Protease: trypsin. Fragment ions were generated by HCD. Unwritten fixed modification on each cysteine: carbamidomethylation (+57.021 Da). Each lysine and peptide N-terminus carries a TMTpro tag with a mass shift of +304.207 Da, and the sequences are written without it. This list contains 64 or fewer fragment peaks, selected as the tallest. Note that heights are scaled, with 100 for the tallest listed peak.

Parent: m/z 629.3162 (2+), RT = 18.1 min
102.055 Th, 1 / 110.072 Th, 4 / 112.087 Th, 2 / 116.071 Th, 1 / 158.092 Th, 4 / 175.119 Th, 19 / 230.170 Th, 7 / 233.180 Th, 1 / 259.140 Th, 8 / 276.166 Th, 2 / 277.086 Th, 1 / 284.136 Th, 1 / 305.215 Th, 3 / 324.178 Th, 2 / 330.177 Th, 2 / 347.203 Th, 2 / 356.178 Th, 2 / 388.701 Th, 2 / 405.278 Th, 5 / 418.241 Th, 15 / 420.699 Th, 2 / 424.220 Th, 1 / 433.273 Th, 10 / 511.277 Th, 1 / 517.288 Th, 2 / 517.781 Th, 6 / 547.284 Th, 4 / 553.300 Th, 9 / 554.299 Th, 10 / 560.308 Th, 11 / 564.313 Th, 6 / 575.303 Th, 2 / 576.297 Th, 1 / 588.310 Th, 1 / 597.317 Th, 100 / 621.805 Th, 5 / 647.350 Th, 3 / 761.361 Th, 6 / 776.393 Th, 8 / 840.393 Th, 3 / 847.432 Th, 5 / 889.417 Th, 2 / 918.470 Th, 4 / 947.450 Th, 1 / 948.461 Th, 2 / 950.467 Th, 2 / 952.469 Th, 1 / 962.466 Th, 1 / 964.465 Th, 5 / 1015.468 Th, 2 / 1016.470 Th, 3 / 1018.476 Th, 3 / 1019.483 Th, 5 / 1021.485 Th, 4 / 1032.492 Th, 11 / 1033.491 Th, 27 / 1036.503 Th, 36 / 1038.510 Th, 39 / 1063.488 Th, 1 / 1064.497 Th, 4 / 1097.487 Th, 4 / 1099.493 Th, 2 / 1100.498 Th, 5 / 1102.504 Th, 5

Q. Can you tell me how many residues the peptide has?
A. It contains 8 residues.

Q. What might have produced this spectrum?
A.
1. QMM(+15.99)EAATR (confidence 95%)

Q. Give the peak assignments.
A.
597.32,prec-CH4SO 2+
175.12,y1
418.24,y4
433.27,b1
776.39,b4-CH4SO
259.14,y2-NH3
761.36,y7-CH4SO
564.31,b2
405.28,a1
847.43,b5-CH4SO
158.09,y1-NH3
547.28,y5
918.47,b6-CH4SO
647.35,b3-CH4SO
840.39,b4
305.22,tag ion
112.09,R-NH3 immonium
330.18,y3-NH3
276.17,y2
347.20,y3
102.06,E immonium